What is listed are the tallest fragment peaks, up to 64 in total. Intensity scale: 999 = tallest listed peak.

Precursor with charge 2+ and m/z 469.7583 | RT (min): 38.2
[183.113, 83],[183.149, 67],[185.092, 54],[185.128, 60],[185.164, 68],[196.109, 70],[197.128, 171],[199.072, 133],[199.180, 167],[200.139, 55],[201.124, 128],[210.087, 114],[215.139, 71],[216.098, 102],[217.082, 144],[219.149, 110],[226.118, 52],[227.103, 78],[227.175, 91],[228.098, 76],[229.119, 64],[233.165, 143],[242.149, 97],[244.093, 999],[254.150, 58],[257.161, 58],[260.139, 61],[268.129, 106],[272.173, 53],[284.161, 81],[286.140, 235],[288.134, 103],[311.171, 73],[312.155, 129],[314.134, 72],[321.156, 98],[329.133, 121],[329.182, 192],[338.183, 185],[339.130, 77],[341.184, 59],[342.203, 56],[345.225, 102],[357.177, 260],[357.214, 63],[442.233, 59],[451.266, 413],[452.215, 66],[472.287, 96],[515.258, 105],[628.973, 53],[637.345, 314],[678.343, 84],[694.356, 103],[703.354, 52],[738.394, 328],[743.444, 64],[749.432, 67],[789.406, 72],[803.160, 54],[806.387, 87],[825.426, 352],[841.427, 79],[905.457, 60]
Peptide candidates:
1. LSTWIYR	high, 99%
PTMs: none | Formula: C45H67N11O11 | Share of listed intensity explained: 25% | Bonds covered: 5 of 6 | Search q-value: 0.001 | Protein match: RNA polymerase sigma factor (CT0278, Q8KFP4) | Protein's organism: Chlorobaculum tepidum
Matched peaks: 183.113 -> b2-H2O+, 201.124 -> b2+, 284.161 -> b3-H2O+, 321.156 -> y2-NH3+, 338.183 -> y2+, 451.266 -> y3+, 637.345 -> y4+, 738.394 -> y5+, 825.426 -> y6+

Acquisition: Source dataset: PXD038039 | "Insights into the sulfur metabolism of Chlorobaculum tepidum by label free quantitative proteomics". Taxonomy: Chlorobaculum tepidum TLS. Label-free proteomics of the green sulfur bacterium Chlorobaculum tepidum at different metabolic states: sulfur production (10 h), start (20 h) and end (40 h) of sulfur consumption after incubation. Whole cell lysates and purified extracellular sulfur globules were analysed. The sample was digested using trypsin. Fragmentation technique: HCD.